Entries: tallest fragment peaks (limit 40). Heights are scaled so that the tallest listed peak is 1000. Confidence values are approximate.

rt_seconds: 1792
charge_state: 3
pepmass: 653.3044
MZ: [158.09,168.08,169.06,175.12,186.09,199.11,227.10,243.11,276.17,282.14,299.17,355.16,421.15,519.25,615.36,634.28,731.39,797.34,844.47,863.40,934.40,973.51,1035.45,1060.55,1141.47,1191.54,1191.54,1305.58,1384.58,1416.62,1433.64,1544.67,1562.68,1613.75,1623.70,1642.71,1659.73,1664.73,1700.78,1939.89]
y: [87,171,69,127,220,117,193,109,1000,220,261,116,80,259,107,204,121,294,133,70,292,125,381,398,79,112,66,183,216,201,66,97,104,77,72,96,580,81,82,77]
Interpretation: QGLPEQNGVTHYDAGDTR
Conf.: confident
PTMs: none | Formula: C81H124N26O31 | Calculated mass: 1956.8926 Da | Error: -0.6 ppm | Explained intensity: 77% | Protein match: Photosystem I reaction center subunit V, chloroplastic (LOC112286277, A9SH79)
Identified fragments:
y1	175.12
y2	276.17
y5	519.25
y6	634.28
y7	797.34
y8	934.40
y9	1035.45
y11	1191.54
y12	1305.58
y13	1433.64
y14	1562.68
y15	1659.73
b2	186.09
b3	299.17
y13-NH3	1416.62
y14-H2O	1544.67
y15-NH3	1642.71
b2-H2O	168.08
b2-NH3	169.06
b3-NH3	282.14
b16-H2O	1664.73
a2	158.09
PE-CO internal	199.11
PE internal	227.10
QN internal	243.11
PEQ internal	355.16

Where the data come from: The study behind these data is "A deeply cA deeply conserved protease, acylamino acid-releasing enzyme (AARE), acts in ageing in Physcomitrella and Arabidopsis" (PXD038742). Conditions of this sample: organism: Physcomitrella patens. The digest was prepared with trypsin. For these measurements the instrument was Q Exactive.